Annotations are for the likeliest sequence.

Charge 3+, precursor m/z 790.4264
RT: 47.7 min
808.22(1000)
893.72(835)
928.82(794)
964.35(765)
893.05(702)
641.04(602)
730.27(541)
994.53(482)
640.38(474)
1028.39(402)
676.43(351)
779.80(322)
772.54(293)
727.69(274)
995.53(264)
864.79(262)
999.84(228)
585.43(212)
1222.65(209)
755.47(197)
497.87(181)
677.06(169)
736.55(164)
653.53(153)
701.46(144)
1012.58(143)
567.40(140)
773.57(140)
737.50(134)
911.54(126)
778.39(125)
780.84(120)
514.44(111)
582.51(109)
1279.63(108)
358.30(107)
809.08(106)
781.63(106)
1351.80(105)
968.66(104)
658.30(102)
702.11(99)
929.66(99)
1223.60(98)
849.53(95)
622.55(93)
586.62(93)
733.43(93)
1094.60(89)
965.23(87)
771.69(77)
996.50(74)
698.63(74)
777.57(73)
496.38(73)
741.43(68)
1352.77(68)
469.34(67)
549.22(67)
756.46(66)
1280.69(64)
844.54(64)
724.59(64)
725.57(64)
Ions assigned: 622.55 y12^2, 658.30 y13^2 +A, 701.46 y14^2 +S, 730.27 y15^2 +G, 779.80 y16^2 +V, 808.22 y17^2 +G, 864.79 y18^2 +L, 893.05 y19^2 +G, 928.82 y20^2 +A, 964.35 y21^2 +A, 999.84 y22^2 +A, 1028.39 y23^2 +G, 585.43 b8, 755.47 b10 +GL, 911.54 b12 +GV, 741.43 b20^2, 496.38 b7-H2O, 567.40 b8-H2O, 586.62 b8 M+1, 756.46 b10 M+1
Sequence: AGDAGAAAGLGVGSAAGAGVRPTVFLR
Posterior probability: 99%
Chemical formula: C102H169N33O32
Precursor error: -1.6 ppm
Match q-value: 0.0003
Source protein: Protein kinase domain-containing protein (CHLRE_06g302350v5, A0A2K3DR19)
Taxon: Chlamydomonas reinhardtii
Neutral mass: 2368.257 Da
Order not fixed by the main ion series: A1-A4, A16-V20, R21-R27

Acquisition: The sample under study is from Chlamydomonas reinhardtii. Sample details: run type: fraction series; material: whole cells; fraction: 50. Digestion protease: trypsin. MS/MS fragmentation: CID. Expect fragment mass errors of up to 0.5 m/z.